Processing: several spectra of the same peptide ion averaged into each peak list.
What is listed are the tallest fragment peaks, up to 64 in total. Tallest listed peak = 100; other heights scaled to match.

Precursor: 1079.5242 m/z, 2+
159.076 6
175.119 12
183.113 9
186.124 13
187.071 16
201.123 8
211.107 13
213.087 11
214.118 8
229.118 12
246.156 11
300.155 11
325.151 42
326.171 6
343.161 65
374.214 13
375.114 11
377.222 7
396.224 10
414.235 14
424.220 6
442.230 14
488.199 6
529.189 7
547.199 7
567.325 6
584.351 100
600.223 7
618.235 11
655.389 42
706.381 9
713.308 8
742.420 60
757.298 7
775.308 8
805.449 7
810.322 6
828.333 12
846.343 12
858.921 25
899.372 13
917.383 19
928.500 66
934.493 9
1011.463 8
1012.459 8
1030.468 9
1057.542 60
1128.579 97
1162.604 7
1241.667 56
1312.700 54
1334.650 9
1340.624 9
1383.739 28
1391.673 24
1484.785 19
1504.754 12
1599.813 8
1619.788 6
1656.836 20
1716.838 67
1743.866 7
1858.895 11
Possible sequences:
  DALN(deam)SGDTAALAEWSAPIQAR, probability 0.99
PTMs: deamidation on N4; Molecular formula: C92H144N26O34; Share of listed intensity explained: 64%; Protein's organism: Escherichia coli
Matched peaks:
159.076 6 a2
175.119 12 y1
183.113 9 ?
186.124 13 ?
187.071 16 b2
201.123 8 int(LN(deam)-CO)
211.107 13 ?
213.087 11 ?
214.118 8 ?
229.118 12 int(LN(deam))
246.156 11 y2
300.155 11 b3
325.151 42 ?
326.171 6 ?
343.161 65 ?
374.214 13 y3
375.114 11 int(N(deam)SGD)
377.222 7 ?
396.224 10 ?
414.235 14 ?
424.220 6 ?
442.230 14 ?
488.199 6 ?
529.189 7 ?
547.199 7 ?
567.325 6 y5-NH3
584.351 100 y5
600.223 7 ?
618.235 11 ?
655.389 42 y6
706.381 9 ?
713.308 8 ?
742.420 60 y7
757.298 7 b8-H2O
775.308 8 b8
805.449 7 ?
810.322 6 ?
828.333 12 b9-H2O
846.343 12 b9
858.921 25 ?
899.372 13 b10-H2O
917.383 19 b10
928.500 66 y8
934.493 9 ?
1011.463 8 ?
1012.459 8 b11-H2O
1030.468 9 b11
1057.542 60 y9
1128.579 97 y10
1162.604 7 ?
1241.667 56 y11
1312.700 54 y12
1334.650 9 ?
1340.624 9 ?
1383.739 28 y13
1391.673 24 ?
1484.785 19 y14
1504.754 12 ?
1599.813 8 y15
1619.788 6 ?
1656.836 20 y16
1716.838 67 ?
1743.866 7 y17
1858.895 11 y18

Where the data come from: Derived from Escherichia coli. The method of fragmentation was HCD.